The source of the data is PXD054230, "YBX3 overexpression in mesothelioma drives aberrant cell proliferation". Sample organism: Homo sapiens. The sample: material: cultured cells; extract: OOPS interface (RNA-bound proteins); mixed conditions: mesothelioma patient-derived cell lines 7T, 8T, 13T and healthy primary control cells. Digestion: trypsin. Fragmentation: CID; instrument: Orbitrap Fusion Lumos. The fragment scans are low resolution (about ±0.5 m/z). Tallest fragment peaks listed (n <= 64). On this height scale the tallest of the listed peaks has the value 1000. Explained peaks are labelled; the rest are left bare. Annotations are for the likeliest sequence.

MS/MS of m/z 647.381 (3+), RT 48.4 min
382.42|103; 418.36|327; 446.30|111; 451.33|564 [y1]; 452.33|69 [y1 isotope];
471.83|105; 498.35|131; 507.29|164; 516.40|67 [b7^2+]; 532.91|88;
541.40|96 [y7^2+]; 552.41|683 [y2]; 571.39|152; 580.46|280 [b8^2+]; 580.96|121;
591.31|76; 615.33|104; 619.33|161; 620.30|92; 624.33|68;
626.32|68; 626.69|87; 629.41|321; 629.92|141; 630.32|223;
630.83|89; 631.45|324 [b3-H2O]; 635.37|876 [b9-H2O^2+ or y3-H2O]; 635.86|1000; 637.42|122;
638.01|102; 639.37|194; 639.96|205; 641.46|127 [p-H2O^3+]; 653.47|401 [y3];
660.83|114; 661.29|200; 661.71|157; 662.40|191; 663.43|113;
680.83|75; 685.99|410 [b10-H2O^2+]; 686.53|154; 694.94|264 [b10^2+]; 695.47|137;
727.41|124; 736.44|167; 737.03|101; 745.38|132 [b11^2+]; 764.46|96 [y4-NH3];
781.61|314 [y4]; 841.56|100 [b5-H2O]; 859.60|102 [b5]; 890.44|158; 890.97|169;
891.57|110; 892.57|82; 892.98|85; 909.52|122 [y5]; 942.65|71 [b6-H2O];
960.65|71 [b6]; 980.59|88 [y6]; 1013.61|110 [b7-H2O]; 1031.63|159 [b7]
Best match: ESK[TMTpro]PLTAQQTTK[TMTpro]
Chance of being right: 99%
Competing matches: none in contention
Modified residues: a TMTpro tag on K3 and a TMTpro tag on K12
Molecular formula: C72[13C]14H148N18[15N]4O27
Matched intensity: 46%
Backbone bonds with an ion: 7 of 11
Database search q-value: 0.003
Neutral mass: 1939.121 Da